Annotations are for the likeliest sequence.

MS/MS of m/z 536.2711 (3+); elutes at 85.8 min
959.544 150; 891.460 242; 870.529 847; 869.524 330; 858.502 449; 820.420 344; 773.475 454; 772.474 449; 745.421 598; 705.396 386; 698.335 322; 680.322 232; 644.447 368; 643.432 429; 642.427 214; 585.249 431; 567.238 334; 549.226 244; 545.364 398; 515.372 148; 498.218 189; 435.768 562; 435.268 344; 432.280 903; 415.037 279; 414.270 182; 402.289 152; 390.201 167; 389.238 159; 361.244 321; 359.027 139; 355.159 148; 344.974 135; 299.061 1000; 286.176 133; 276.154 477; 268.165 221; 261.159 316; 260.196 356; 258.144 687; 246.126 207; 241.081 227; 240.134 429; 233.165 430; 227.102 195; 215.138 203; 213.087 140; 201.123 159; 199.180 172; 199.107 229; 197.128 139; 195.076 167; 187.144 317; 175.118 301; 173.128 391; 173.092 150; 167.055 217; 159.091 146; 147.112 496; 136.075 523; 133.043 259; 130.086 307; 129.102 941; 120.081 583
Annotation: 129.102 is y1-H2O, 432.280 is y4, 147.112 is y1, 585.249 is b5-H2O, 545.364 is y5, 705.396 is y6, 260.196 is y2, 820.420 is y7, 698.335 is b6-H2O, 361.244 is y3, 130.086 is y1-NH3, 133.043 is Imm-C(cam), 891.460 is y8, 241.081 is b2-H2O, 268.165 is internal IAT-H2O, 498.218 is b4-H2O, 414.270 is y4-H2O, 286.176 is internal IAT
Proposed sequence: EEEKSIADC(+57.02)IATLK - confident
Elemental formula: C67H115N17O26S
Explained intensity: 31%
Backbone bonds with an ion: 8 of 13
Protein: ATP synthase subunit b (MEDL_26226, A0A8S3S1F7)
Observed mass: 1605.791 Da

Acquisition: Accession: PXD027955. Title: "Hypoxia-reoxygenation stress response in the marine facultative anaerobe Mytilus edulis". In terms of species, the sample is from Mytilus edulis. Recorded for this sample: material: digestive gland mitochondria; extract: phosphoprotein enrichment; treatment: hypoxia-reoxygenation (10 min anoxia, 15 min reoxygenation). Enzyme used for proteolysis: trypsin. Acquisition was done on Q Exactive.